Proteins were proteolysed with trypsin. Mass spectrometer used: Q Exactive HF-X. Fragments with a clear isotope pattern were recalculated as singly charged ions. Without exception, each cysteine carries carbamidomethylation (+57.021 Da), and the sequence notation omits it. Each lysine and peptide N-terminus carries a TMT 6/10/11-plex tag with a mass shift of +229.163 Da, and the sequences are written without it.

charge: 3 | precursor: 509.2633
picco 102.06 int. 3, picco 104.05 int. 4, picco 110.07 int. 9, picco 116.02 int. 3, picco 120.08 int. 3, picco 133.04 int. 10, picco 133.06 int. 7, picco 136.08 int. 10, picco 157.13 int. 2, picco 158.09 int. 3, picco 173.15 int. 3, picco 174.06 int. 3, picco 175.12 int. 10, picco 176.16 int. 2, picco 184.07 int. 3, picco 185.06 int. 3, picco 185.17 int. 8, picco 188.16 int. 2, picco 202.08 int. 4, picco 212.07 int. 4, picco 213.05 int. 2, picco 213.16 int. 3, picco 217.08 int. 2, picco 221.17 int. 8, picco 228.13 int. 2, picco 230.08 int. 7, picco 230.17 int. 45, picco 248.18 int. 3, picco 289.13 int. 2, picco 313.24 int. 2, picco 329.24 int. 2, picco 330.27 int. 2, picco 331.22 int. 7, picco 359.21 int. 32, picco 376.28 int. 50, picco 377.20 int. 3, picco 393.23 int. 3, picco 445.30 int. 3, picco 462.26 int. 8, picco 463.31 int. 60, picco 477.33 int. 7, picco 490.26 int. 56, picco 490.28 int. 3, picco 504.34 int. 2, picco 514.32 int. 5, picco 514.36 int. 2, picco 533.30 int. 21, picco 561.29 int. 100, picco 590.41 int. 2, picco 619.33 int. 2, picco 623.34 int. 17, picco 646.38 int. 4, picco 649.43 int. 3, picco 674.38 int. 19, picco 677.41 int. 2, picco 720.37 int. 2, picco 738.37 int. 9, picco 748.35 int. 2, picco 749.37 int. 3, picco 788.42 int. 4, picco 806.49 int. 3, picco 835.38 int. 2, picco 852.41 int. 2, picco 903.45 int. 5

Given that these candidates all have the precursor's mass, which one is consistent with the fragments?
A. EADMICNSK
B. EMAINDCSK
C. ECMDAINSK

B, i.e. EMAINDCSK. How many b and y ions match? 3 for A, 11 for B and 3 for C.

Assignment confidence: 99%
Matched peaks:
376.28 y1
463.31 y2
623.34 y3
738.37 y4
852.41 y5
359.21 b1
490.26 b2
561.29 b3
674.38 b4
788.42 b5
903.45 b6
445.30 y2-H2O
835.38 y5-NH3
331.22 a1
462.26 a2
533.30 a3
646.38 a4
202.08 int. ND-CO
228.13 int. IN
230.08 int. ND
102.06 imm E
104.05 imm M
133.04 imm C(cam)
230.17 tag ion